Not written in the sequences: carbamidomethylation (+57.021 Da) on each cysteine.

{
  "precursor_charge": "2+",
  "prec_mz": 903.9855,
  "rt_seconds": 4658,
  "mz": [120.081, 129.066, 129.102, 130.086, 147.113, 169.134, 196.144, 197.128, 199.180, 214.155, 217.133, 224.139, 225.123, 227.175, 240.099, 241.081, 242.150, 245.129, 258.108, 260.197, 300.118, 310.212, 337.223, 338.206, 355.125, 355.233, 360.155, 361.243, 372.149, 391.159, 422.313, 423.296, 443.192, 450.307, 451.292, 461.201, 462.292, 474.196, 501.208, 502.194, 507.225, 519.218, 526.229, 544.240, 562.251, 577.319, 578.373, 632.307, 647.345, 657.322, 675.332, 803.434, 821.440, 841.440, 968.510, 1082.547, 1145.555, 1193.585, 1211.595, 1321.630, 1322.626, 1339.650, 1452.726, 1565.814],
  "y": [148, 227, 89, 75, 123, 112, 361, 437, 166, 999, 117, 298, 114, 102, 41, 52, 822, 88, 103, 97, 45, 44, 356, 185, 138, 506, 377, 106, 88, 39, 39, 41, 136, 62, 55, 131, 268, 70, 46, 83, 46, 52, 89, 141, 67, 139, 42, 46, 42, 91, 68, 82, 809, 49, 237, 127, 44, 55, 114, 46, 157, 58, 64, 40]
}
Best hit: QILIQENFPFDTTLK - 99%
Mods: none
Chemical formula: C84H131N19O25
Calculated mass: 1805.9564 Da
Error: +0.1 ppm
Share of listed intensity explained: 76%
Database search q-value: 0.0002
Source protein: Oligopeptide/dipeptide ABC transporter, peptide-binding protein (TDE_1273, Q73N82)
Taxon: Treponema denticola
Neutral mass: 1805.956 Da
Order not shown by the fragments: Q1-I2, P9-F10
Peak annotations: 214.155: a2 | 242.150: b2 | 821.440: y7 | 355.233: b3 | 360.155: internal-PFD | 337.223: b3-H2O | 224.139: b2-H2O | 462.292: y4 | 968.510: y8 | 338.206: b3-NH3 | 199.180: internal-IL-CO | 1322.626: y11-NH3 | 120.081: imm. F | 577.319: y5 | 461.201: internal-PFDT | 1082.547: y9 | 147.113: y1 | 217.133: internal-FP-CO | 225.123: b2-NH3 | 1211.595: y10 | 361.243: y3 | 258.108: internal-QE | 227.175: internal-IL | 260.197: y2 | 129.102: y1-H2O | 245.129: internal-FP | 372.149: internal-QEN | 803.434: y7-H2O | 130.086: y1-NH3 | 675.332: internal-PFDTTL | 562.251: internal-PFDTT | 1452.726: y12 | 450.307: b4-H2O | 1339.650: y11 | 1193.585: y10-H2O | 451.292: b4-NH3 | 519.218: internal-QENF | 1321.630: y11-H2O | 507.225: internal-FPFD | 240.099: internal-QE-H2O | 1565.814: y13 | 391.159: internal-ENF

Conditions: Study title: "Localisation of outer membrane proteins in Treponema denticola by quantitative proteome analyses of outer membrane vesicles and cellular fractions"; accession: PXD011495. Sample: Treponema denticola ATCC 35405. Experimental condition: strain: ATCC 35405. For digestion, trypsin was used. Mass spectrometer used: Q Exactive.